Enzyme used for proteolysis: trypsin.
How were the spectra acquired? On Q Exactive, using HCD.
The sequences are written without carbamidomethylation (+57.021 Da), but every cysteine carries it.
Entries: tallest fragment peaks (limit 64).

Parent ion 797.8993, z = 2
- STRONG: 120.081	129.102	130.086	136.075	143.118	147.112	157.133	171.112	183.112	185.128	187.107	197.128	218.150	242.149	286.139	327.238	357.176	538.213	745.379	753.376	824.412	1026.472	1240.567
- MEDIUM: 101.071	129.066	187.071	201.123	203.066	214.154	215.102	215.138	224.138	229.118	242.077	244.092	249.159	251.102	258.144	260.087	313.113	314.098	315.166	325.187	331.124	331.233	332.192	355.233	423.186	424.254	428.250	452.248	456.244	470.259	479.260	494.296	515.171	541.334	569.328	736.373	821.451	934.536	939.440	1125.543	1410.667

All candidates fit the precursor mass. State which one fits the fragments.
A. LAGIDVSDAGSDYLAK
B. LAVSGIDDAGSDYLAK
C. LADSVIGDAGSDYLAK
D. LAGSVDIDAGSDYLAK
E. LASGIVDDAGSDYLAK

LAGIDVSDAGSDYLAK, choice A. In terms of matched b and y ions, the counts are 16 for A, 11 for B, 9 for C, 11 for D and 10 for E.

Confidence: 99%
Matched peaks:
mz,ion
101.071,internal AG-CO
129.066,internal AG
129.102,y(1)-H2O
130.086,y(1)-NH3
136.075,imm(Y)
143.118,internal GI-CO
147.112,y(1)
157.133,a(2)
171.112,internal GI
185.128,b(2)
187.071,internal DA
187.107,internal VS
201.123,y(2)-NH3
203.066,internal SD
214.154,a(3)
215.102,internal DV
218.150,y(2)
224.138,b(3)-H2O
229.118,internal ID
242.077,internal GSD-H2O
242.149,b(3)
244.092,internal DAG
260.087,internal GSD
286.139,internal GID
327.238,a(4)
331.124,internal SDAG
331.233,y(3)
355.233,b(4)
357.176,internal AGID
452.248,b(5)-H2O
470.259,b(5)
494.296,y(4)
541.334,a(6)
569.328,b(6)
753.376,y(7)
824.412,y(8)
939.440,y(9)
1026.472,y(10)
1125.543,y(11)
1240.567,y(12)
1410.667,y(14)